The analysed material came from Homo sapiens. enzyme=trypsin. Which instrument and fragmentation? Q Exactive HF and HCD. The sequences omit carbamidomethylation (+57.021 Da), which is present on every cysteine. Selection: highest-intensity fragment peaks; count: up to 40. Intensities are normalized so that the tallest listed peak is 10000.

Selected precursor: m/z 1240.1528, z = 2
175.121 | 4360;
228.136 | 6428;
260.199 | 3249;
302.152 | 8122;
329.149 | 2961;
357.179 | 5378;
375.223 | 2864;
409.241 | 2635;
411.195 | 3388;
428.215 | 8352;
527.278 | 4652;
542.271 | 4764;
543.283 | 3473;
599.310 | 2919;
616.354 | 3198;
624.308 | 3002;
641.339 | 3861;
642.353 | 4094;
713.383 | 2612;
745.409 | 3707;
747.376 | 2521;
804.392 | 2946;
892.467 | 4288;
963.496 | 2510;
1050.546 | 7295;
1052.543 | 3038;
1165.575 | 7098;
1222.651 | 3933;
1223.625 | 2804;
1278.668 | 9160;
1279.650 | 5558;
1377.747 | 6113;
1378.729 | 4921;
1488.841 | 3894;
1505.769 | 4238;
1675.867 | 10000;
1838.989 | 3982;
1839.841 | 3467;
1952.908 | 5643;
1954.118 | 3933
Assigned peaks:
mz,ion
228.136,b(2)
260.199,y(2)
357.179,b(3)
375.223,y(3)
411.195,b(4)-NH3
428.215,b(4)
527.278,b(5)
624.308,b(6)-NH3
745.409,y(6)
804.392,b(7)
892.467,y(7)
963.496,y(8)
1050.546,y(9)
1165.575,y(10)
1278.668,y(11)
1377.747,y(12)
1505.769,y(13)
1675.867,y(15)
1838.989,y(16)
Peptide candidates:
1) VQEAVNYGLQVLDSAFEQLDIK	very strong, 99%
Mods: none
Formula: C111H175N27O37
Theoretical neutral mass: 2478.2642 Da
Intensity explained: 54%
Cleavages seen: 16 of 21
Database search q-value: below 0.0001
Precursor neutral mass: 2478.291 Da
Order taken from the database: V1-Q2, G8-L9, E17-L19, I21-K22